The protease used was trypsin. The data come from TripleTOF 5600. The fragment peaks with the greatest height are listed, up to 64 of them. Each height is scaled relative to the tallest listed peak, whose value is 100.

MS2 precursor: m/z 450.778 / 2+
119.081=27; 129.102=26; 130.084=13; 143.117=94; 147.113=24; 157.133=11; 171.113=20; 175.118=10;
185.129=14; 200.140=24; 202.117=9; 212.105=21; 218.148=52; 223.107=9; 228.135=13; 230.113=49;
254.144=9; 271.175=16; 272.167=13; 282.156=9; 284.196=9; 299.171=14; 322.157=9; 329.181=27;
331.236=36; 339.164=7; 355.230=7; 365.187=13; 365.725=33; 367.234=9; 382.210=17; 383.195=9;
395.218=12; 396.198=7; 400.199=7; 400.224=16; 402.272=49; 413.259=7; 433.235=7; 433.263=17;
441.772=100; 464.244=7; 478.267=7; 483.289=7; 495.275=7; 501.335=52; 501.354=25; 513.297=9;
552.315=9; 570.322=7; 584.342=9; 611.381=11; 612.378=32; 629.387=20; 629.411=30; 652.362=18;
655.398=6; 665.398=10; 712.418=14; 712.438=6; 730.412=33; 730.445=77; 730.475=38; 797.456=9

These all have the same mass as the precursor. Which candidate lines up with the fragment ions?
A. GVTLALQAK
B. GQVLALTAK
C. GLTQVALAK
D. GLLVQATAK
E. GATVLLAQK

Select C (GLTQVALAK). Count the b and y ions that match: 2 for A, 2 for B, 12 for C, 6 for D and 3 for E.

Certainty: 0.99
Ion assignments: 147.113: y1 +K | 218.148: y2 +A | 331.236: y3 +L | 402.272: y4 +A | 501.335: y5 +V | 629.387: y6 +Q | 730.445: y7 +T | 365.725: y7++ | 171.113: b2 +GL | 272.167: b3 +T | 400.224: b4 +Q | 570.322: b6 +VA | 129.102: y1-H2O | 130.084: y1-NH3 | 200.140: y2-H2O | 612.378: y6-NH3 | 712.438: y7-H2O | 413.259: y8-H2O++ | 254.144: b3-H2O | 382.210: b4-H2O | 383.195: b4-NH3 | 552.315: b6-H2O | 665.398: b7-H2O | 143.117: a2 | 441.772: precursor-H2O++ | 157.133: internal AL-CO | 185.129: internal AL | 202.117: internal TQ-CO | 212.105: internal TQ-H2O | 228.135: internal QV | 230.113: internal TQ | 284.196: internal VAL | 299.171: internal QVA | 329.181: internal TQV | 355.230: internal VALA